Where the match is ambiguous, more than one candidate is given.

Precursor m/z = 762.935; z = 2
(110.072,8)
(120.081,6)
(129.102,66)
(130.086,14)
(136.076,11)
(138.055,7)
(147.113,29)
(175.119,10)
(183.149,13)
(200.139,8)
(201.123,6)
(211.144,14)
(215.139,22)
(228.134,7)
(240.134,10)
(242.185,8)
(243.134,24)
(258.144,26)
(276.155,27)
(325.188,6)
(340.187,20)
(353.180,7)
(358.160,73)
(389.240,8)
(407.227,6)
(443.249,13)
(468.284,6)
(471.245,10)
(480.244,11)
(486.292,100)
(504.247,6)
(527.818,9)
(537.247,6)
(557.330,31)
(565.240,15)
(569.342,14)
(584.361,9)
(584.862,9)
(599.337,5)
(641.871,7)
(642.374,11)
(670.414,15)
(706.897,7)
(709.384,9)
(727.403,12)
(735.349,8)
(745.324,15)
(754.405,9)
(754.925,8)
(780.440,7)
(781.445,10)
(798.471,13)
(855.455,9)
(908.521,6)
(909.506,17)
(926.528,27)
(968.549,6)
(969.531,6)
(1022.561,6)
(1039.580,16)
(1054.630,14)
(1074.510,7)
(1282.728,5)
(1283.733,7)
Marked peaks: y1-18 = 129.102 | y1-17 = 130.086 | y1 = 147.113 | internal PL-28 = 183.149 | internal PL = 211.144 | a2 = 215.139 | internal LK = 242.185 | b2 = 243.134 | y2-18 = 258.144 | y2 = 276.155 | internal PLE = 340.187 | b3 = 358.160 | y3 = 389.240 | a4 = 443.249 | y4-18 = 468.284 | b4 = 471.245 | y4 = 486.292 | y9^2+ = 527.818 | y5 = 557.330 | y10^2+ = 584.361 | y10^2+ isotope = 584.862 | b5 = 599.337 | y11^2+ = 641.871 | y11^2+ isotope = 642.374 | y6 = 670.414 | b6-18 = 709.384 | b6 = 727.403 | y7-17 = 781.445 | y7 = 798.471 | b7 = 855.455 | y8-18 = 908.521 | y8-17 = 909.506 | y8 = 926.528 | b8 = 968.549 | b9-17 = 1022.561 | b9 = 1039.580 | y9 = 1054.630 | y11 = 1282.728 | y11 isotope = 1283.733
Sequence: LEDLKQQLAPLEK
Assignment confidence: very strong
Could also be: n/a
Mods: none
Elemental formula: C68H117N17O22
Calculated mass: 1523.8559 Da
Explained intensity: 78%
Bonds covered: 11 of 12
Species: Mus musculus
Order not fixed by the main ion series: L1-E2

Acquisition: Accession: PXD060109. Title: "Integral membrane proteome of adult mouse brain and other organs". The biological source of the sample is Mus musculus. Recorded for this sample: genotype: wild type; material: bladder; extract: integral membrane fraction (carbonate-extracted); time: adult. Digestion of the proteins employed trypsin.